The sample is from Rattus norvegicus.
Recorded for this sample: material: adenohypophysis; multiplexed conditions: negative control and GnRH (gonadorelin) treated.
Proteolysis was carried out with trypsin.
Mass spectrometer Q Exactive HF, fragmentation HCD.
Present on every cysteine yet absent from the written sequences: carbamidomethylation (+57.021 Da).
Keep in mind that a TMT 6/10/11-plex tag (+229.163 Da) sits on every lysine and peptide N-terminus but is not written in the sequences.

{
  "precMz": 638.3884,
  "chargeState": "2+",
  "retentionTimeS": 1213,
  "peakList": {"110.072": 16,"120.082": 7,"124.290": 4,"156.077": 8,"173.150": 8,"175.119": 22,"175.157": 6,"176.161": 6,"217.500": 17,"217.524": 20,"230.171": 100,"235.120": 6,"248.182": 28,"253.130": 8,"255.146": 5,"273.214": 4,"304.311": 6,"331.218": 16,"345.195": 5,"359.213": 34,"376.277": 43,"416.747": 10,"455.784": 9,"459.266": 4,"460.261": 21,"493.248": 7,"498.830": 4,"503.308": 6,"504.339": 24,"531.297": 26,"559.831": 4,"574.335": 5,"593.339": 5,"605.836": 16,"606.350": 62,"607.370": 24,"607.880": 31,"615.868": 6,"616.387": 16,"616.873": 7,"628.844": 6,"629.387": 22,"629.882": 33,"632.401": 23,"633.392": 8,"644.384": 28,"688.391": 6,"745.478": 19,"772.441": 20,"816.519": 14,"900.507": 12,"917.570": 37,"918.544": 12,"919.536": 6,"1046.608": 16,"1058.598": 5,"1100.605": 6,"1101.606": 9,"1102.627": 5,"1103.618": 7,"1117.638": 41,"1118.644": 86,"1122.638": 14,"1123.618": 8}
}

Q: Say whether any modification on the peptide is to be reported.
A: No, none to report.

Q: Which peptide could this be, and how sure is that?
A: ETALQQK
Confidence: 0.98
Next best: none close

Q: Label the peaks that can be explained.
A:
  230.171 whole tag
  331.218 a1
  359.213 b1
  376.277 y1
  460.261 b2
  503.308 a3
  504.339 y2
  531.297 b3
  616.387 a4
  629.387 parent-H2O++
  629.882 parent-NH3++
  632.401 y3
  644.384 b4
  745.478 y4
  772.441 b5
  816.519 y5
  900.507 b6
  917.570 y6

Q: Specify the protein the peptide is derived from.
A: Signal transducer and activator of transcription 5A (Stat5a, Q62771), residues 201 to 207 (shared; other genes: 1).